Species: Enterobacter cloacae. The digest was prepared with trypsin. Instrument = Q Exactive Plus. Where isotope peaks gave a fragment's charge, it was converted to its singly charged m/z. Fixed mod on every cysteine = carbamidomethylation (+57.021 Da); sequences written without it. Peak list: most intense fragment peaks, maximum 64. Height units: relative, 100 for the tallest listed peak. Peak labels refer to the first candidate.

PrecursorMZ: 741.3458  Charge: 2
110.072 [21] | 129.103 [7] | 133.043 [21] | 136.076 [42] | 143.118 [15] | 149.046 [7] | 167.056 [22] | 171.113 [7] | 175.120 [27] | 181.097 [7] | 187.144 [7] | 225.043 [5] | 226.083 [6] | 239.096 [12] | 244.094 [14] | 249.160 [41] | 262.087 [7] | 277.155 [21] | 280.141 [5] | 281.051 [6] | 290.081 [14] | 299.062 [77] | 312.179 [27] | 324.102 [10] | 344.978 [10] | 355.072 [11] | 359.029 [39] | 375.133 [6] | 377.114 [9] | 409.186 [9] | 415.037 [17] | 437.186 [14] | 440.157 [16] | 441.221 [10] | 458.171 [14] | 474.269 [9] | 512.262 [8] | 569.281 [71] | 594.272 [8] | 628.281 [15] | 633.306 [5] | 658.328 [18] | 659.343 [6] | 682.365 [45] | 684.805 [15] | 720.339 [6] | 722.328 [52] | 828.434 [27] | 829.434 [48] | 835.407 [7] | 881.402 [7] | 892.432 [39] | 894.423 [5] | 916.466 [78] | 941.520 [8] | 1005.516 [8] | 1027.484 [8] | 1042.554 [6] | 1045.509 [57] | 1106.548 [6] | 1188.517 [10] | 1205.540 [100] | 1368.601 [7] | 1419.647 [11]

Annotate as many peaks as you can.
Imm-H	110.072
Imm-C(cam)	133.043
Imm-Y	136.076
internal LG-CO	143.118
internal LG	171.113
y1	175.120
a2	249.160
internal CE-CO	262.087
b2	277.155
internal CE	290.081
y2	312.179
internal YC	324.102
internal CES	377.114
b3	437.186
y3	441.221
y4	512.262
y5	569.281
y10-H2O 2+	594.272
y6	682.365
y11 2+	684.805
y7	829.434
y8	916.466
y9	1045.509
y10-NH3	1188.517
y10	1205.540
y11	1368.601

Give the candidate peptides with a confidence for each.
#1 IYCESFLGAEHR [98%]

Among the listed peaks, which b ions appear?
b2 and b3.